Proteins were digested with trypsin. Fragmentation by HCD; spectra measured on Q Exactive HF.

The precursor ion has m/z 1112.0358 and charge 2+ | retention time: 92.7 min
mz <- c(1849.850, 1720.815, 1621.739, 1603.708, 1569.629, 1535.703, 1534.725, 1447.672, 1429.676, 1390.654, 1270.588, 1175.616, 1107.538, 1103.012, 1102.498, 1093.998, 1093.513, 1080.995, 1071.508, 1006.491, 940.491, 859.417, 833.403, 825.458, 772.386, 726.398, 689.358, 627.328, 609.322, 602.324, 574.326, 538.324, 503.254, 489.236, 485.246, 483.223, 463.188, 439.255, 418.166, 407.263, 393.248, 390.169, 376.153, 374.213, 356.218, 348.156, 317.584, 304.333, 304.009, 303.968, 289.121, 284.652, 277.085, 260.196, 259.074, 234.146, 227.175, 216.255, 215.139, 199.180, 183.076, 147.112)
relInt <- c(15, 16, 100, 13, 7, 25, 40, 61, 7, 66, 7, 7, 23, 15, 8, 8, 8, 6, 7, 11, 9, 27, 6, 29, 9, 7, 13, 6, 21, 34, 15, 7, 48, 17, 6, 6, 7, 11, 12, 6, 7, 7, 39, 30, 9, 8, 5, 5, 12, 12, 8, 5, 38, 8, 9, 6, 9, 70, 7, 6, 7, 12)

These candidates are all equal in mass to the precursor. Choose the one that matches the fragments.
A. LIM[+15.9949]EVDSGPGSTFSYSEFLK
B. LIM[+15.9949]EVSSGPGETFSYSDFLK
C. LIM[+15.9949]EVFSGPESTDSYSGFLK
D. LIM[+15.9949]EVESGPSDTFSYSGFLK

Option B, LIM[+15.9949]EVSSGPGETFSYSDFLK.

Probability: 99%
Annotation: y1 at 147.112, a2 at 199.180, b2 at 227.175, int. M[+15.9949]E-18 at 259.074, y2 at 260.196, int. M[+15.9949]E at 277.085, b3 at 374.213, int. M[+15.9949]EV at 376.153, int. IM[+15.9949]E at 390.169, y3 at 407.263, b4-64 at 439.255, int. M[+15.9949]EVS at 463.188, b4-18 at 485.246, int. IM[+15.9949]EV at 489.236, b4 at 503.254, b5-64 at 538.324, a5 at 574.326, b5 at 602.324, y5 at 609.322, b6 at 689.358, y6 at 772.386, b8 at 833.403, y7 at 859.417, y8 at 1006.491, parent-18^2 at 1103.012, y9 at 1107.538, y12 at 1390.654, y13-18 at 1429.676, y13 at 1447.672, y14 at 1534.725, y15-18 at 1603.708, y15 at 1621.739, y16 at 1720.815, y17 at 1849.850